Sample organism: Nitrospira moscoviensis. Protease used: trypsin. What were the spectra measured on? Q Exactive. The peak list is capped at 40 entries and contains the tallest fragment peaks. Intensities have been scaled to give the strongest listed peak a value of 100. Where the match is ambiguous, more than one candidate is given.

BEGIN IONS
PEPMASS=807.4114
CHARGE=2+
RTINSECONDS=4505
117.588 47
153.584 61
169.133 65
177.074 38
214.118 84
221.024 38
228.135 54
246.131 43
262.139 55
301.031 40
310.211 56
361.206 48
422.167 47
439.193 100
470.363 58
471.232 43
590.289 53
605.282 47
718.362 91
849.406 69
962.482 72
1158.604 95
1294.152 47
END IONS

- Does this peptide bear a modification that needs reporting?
  No, nothing to report.

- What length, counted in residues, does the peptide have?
  15 residues long.

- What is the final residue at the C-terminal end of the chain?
  K (lysine).

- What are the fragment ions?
  262.139 y_2 +DK | 361.206 y_3 +V | 605.282 y_5 +DE | 718.362 y_6 +L | 849.406 y_7 +M | 962.482 y_8 +L | 1158.604 y_10 +PV | 228.135 b_3 +AGV | 439.193 b_5-NH3 | 214.118 internal VN | 310.211 internal PVL

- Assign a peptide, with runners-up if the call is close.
  - AGVNNPVLMLDEVDK 99%

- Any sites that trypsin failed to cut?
  Missed sites: 0.

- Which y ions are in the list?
  y2, y3, y5, y6, y7, y8 and y10.

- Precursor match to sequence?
  -3.0 ppm, based on a calculated m/z of 807.4138.

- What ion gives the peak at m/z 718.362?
  The peak at m/z 718.362 is assigned to y_6, which represents the last 6 residues (LDEVDK), charge 1+.